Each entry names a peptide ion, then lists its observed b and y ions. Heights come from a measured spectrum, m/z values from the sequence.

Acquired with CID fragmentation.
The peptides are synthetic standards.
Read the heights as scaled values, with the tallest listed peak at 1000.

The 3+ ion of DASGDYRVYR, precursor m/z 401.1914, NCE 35
1) 508.251	1000 (y8(2+))
2) 187.071	409 (b2)
3) 446.152	131 (b5)
4) 436.225	66 (y6(2+))
5) 169.595	33 (y2(2+))
6) 543.770	25 (y9(2+))
7) 437.251	24 (y3)
8) 338.182	15 (y2)
9) 175.119	12 (y1)
10) 514.228	11 (b9(2+))
11) 297.180	10 (y4(2+))
12) 331.125	9 (b4)
13) 432.696	3 (b8(2+))
14) 219.129	2 (y3(2+))
15) 609.215	1 (b6)
16) 765.316	1 (b7)
17) 593.352	1 (y4)
18) 928.464	1 (y7)
19) 756.415	1 (y5)
20) 864.385	1 (b8)

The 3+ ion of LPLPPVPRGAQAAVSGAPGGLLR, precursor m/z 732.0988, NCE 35
1) 936.034	1000 (y20(2+))
2) 684.411	330 (b14(2+))
3) 887.508	318 (y19(2+))
4) 827.473	293 (y9)
5) 612.383	273 (y6)
6) 992.576	238 (y21(2+))
7) 791.957	228 (b17(2+))
8) 634.877	217 (b13(2+))
9) 714.455	199 (b7)
10) 740.441	187 (y8)
11) 683.420	109 (y7)
12) 926.542	102 (y10)
13) 599.359	62 (b12(2+))
14) 617.402	52 (b6)
15) 324.228	48 (b3)
16) 927.577	48 (b9)
17) 789.447	44 (y17(2+))
18) 756.438	43 (b16(2+))
19) 515.330	35 (y5)
20) 838.981	35 (y18(2+))
21) 997.579	35 (y11)
22) 998.615	29 (b10)
23) 421.281	22 (b4)
24) 1068.616	20 (y12)
25) 518.334	19 (b5)
26) 211.144	17 (b2)
27) 499.293	16 (y11(2+))
28) 499.811	16 (b10(2+))
29) 897.505	15 (b20(2+))
30) 458.309	15 (y4)
31) 1010.589	12 (b22(2+))
32) 840.483	11 (b18(2+))
33) 1367.816	10 (b14)
34) 401.287	10 (y3)
35) 1268.747	9 (b13)
36) 464.292	9 (b9(2+))
37) 534.812	8 (y12(2+))
38) 1582.906	8 (b17)
39) 563.840	8 (b11(2+))
40) 870.556	7 (b8)
41) 414.240	7 (y9(2+))
42) 288.203	6 (y2)
43) 1197.710	6 (b12)
44) 342.214	5 (y7(2+))
45) 258.169	4 (y5(2+))
46) 1126.673	3 (b11)
47) 1196.675	2 (y13)
48) 1511.869	2 (b16)
49) 1454.848	1 (b15)

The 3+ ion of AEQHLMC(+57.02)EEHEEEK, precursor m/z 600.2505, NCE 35
1) 735.803	1000 (y11(2+))
2) 762.298	703 (b12(2+))
3) 667.274	559 (y10(2+))
4) 800.342	542 (y6)
5) 534.241	488 (y4)
6) 564.726	402 (b9(2+))
7) 799.832	342 (y12(2+))
8) 545.211	255 (y8(2+))
9) 579.289	244 (b5)
10) 671.299	221 (y5)
11) 276.155	210 (y2)
12) 633.255	153 (b10(2+))
13) 710.329	151 (b6)
14) 500.205	149 (b8(2+))
15) 999.402	146 (b8)
16) 336.153	144 (y5(2+))
17) 466.204	137 (b4)
18) 1089.415	127 (y8)
19) 610.732	126 (y9(2+))
20) 1128.445	124 (b9)
21) 405.198	109 (y3)
22) 201.087	102 (b2)
23) 400.675	76 (y6(2+))
24) 329.146	63 (b3)
25) 870.360	61 (b7)
26) 929.385	51 (y7)
27) 290.148	17 (b5(2+))
28) 1394.546	15 (b11)
29) 203.103	12 (y3(2+))
30) 233.606	9 (b4(2+))
31) 355.668	9 (b6(2+))

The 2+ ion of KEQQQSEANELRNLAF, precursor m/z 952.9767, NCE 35
1) 870.437	1000 (b15(2+))
2) 862.478	426 (y7)
3) 834.919	385 (b14(2+))
4) 733.436	370 (y6)
5) 1263.633	348 (y11)
6) 1047.558	316 (y9)
7) 778.377	190 (b13(2+))
8) 976.521	177 (y8)
9) 620.352	170 (y5)
10) 1172.518	146 (b10)
11) 1176.601	135 (y10)
12) 1391.691	122 (y12)
13) 929.432	118 (b8)
14) 721.355	115 (b12(2+))
15) 858.395	100 (b7)
16) 1285.602	91 (b11)
17) 888.929	90 (y15(2+))
18) 1519.750	76 (y13)
19) 642.321	64 (b5)
20) 1043.475	56 (b9)
21) 1647.808	51 (y14)
22) 1441.703	42 (b12)
23) 729.353	38 (b6)
24) 643.305	35 (b11(2+))
25) 1776.851	34 (y15)
26) 386.203	31 (b3)
27) 760.379	30 (y13(2+))
28) 824.408	29 (y14(2+))
29) 514.262	26 (b4)
30) 696.349	22 (y12(2+))
31) 586.763	17 (b10(2+))
32) 632.320	12 (y11(2+))
33) 464.250	11 (y4)
34) 350.207	8 (y3)
35) 465.220	6 (b8(2+))
36) 522.241	5 (b9(2+))
37) 1555.746	3 (b13)
38) 1668.830	1 (b14)